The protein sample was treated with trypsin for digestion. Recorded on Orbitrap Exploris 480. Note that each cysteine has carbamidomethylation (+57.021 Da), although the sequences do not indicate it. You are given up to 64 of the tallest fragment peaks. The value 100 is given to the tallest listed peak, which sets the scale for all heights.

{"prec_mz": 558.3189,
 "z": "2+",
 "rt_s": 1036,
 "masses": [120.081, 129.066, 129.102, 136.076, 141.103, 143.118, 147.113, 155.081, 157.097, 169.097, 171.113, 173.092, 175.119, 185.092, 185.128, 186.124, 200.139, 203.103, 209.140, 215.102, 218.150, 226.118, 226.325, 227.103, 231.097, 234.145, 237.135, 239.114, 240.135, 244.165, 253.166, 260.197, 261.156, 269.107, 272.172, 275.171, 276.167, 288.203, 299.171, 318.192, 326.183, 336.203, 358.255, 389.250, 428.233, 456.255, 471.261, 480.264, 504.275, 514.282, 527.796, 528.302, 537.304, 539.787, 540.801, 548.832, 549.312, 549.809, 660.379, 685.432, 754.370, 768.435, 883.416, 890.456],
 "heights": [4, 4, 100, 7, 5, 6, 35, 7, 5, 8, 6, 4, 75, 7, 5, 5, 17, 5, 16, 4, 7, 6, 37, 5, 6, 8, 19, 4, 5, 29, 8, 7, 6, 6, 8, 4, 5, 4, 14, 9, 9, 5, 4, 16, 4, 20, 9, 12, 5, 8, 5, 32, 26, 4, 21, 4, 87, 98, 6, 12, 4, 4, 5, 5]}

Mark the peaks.
175.119 [y1], 288.203 [y2], 389.250 [y3], 504.275 [y4], 660.379 [y5], 456.255 [b4], 471.261 [b8²⁺], 253.166 [b2-NH3], 549.312 [prec-H2O²⁺], 549.809 [prec-NH3²⁺]

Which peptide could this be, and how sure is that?
IRADRDTIR
Estimated probability: 98%
Next best: nothing close

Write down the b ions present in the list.
b4 and b8.

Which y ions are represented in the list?
y1, y2, y3, y4 and y5.

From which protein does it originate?
Neuronal pentraxin receptor (Nptxr, O35764), residues 139 to 147.